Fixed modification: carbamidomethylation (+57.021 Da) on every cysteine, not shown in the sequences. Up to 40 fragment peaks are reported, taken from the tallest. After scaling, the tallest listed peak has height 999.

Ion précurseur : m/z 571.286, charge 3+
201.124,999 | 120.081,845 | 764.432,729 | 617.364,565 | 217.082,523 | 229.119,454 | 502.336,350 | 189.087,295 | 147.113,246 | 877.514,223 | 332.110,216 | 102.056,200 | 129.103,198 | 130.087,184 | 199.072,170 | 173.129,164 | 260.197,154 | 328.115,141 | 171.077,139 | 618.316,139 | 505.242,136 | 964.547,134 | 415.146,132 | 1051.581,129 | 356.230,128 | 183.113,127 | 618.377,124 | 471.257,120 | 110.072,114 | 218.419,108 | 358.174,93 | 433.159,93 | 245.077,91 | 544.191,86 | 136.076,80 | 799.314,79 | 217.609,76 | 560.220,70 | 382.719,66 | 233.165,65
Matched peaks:
102.056: Imm-E
120.081: Imm-F
129.103: y1-H2O
130.087: y1-NH3
147.113: y1
171.077: int(TS-H2O)
189.087: int(TS)
199.072: int(ES-H2O)
201.124: a2
217.082: int(ES)
229.119: b2
245.077: int(ED)
260.197: y2
332.110: int(SED)
356.230: int(K[GG]L)
358.174: int(DK[GG])
382.719: y5(2+)
433.159: int(SEDT)
471.257: int(DK[GG]L)
502.336: y3
505.242: int(FDK[GG])
560.220: b5
617.364: y4
764.432: y5
877.514: y6
964.547: y7
1051.581: y8
Putative peptide: VESEDTSSLFDK[GG]LK
ID confidence: high
Elemental formula: C73H118N18O29; Share of listed intensity explained: 84%; Bond coverage: 10 of 13; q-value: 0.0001; Source protein: Hypoxia-inducible factor 1-alpha (HIF1A, Q16665); Residues: 378-391; Observed mass: 1710.836 Da

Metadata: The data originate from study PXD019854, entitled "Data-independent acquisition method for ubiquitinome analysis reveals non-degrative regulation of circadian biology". Sample origin: Homo sapiens. Sample conditions: strain: U2OS; material: cells; treatment: MG132 (proteasome inhibitor); dose: 10 µM; time: 4 h; medium: DMEM with 10% fetal bovine serum; extract: diGly (K-ε-GG) antibody enrichment; fraction: pool P1. Proteolysis: trypsin. Instrument: Q Exactive, HCD.